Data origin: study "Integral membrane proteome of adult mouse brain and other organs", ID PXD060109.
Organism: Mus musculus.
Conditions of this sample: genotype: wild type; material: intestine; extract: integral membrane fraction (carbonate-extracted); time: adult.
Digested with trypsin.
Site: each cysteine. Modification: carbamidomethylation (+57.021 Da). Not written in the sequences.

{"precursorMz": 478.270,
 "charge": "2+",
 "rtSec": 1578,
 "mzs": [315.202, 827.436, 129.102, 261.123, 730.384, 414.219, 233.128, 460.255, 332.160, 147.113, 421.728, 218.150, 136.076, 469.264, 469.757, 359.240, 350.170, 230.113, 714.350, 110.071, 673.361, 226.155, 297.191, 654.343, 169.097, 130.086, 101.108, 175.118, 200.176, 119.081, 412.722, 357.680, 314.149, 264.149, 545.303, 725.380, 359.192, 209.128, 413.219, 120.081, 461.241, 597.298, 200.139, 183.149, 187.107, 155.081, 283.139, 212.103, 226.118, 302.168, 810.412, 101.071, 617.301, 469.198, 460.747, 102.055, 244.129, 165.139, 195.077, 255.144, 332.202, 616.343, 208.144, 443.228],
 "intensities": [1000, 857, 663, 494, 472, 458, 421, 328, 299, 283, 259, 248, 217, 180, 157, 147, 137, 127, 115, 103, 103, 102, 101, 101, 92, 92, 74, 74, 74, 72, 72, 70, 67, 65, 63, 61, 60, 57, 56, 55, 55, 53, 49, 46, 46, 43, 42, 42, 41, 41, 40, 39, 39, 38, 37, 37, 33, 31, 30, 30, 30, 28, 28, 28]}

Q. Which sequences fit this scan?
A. KPGGAGEARL (99%)

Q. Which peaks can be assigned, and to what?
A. 359.240 is y3 +ARL, 545.303 is y5 +GE, 616.343 is y6 +A, 673.361 is y7 +G, 730.384 is y8 +G, 827.436 is y9 +P, 414.219 is y9(2+), 226.155 is b2 +KP, 597.298 is b7, 412.722 is b9(2+) +AR, 264.149 is y5-H2O(2+), 810.412 is y9-NH3, 208.144 is b2-H2O, 209.128 is b2-NH3, 226.118 is b6-NH3(2+), 101.108 is a1, 469.264 is precursor-H2O(2+), 469.757 is precursor-NH3(2+), 212.103 is internal PGG, 283.139 is internal PGGA, 102.055 is Imm-E

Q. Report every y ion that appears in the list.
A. y3, y5, y6, y7, y8 and y9.

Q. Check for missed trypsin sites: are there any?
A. Count: 1. Location: after R9.

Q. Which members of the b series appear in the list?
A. b2, b7 and b9.